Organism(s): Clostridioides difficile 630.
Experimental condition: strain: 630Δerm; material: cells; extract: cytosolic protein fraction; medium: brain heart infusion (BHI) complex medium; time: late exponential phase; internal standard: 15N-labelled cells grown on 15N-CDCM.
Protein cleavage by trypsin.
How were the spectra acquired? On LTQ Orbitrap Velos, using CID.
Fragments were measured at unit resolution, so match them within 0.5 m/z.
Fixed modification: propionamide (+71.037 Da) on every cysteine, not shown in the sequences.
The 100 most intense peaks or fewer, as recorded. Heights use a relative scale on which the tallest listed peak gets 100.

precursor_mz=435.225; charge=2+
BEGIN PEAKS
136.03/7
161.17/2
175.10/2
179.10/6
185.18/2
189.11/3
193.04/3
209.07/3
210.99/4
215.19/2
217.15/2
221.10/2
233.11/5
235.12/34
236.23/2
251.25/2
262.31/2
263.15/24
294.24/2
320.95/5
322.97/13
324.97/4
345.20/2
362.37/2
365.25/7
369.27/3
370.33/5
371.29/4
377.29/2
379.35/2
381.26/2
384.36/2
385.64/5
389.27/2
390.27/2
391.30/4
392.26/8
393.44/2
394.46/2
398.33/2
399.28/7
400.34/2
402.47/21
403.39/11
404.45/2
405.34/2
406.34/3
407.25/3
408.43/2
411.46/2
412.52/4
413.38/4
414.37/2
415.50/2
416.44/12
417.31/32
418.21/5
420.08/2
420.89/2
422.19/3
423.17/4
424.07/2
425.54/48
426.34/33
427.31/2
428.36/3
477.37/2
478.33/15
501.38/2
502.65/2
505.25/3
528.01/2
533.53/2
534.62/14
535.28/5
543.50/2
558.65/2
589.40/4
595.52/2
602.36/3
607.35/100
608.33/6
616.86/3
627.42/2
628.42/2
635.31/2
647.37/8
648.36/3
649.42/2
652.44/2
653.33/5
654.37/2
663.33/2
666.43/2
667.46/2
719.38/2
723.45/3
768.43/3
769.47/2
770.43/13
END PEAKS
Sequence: VYEIAM[Oxidation]K
Confidence in the match: 99%
Modifications: oxidation on M6
Molecular formula: C39H64N8O12S
Cleavages seen: 5 of 6
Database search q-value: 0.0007
Source protein: Protein translocase subunit SecA 1 (secA1, Q18CN0)
Residues whose order the peaks leave open: A5-M6
Assignments: y_5 at 607.35; a_2 at 235.12; b_2 at 263.15; y_4 at 478.33; y_6 at 770.43; b_3 at 392.26; y_3 at 365.25; y_5 isotope at 608.33; y_5-18 at 589.40; b_6 at 723.45; b_4 at 505.25; b_3 isotope at 393.44; a_4 at 477.37